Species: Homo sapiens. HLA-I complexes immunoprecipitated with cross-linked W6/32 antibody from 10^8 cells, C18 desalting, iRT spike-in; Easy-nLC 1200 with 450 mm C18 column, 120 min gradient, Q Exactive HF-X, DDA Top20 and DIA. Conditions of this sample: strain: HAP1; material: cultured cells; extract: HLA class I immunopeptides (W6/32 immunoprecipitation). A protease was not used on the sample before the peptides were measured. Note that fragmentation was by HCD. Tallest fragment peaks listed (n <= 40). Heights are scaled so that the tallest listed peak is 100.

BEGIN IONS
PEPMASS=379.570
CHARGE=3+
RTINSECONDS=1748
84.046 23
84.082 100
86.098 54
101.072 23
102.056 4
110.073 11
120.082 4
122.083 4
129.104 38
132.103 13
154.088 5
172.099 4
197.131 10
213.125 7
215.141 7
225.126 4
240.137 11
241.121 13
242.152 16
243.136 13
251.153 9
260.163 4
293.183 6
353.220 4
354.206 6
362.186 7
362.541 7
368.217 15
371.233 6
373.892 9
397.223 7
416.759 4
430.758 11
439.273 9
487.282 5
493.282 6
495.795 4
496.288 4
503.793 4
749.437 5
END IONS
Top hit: KELQKIHQL [90%]
Modifications: none; Calculated mass: 1135.6713 Da
Peak labels: Imm-K-NH3 at 84.082, Imm-L/I at 86.098, Imm-E-H2O at 84.046, Imm-Q at 101.072, y2-H2O at 242.152, b2-NH3 at 241.121, y2-NH3 at 243.136, y1 at 132.103, b2-H2O at 240.137, b7-NH3²⁺ at 430.758, Imm-H at 110.073, precursor-NH3³⁺ at 373.892, b7²⁺ at 439.273, y3 at 397.223, b3 at 371.233, b3-NH3 at 354.206, y4-NH3 at 493.282, y6-NH3 at 749.437, y2 at 260.163, b3-H2O at 353.220, Imm-E at 102.056, y8-H2O²⁺ at 495.795, y8-NH3²⁺ at 496.288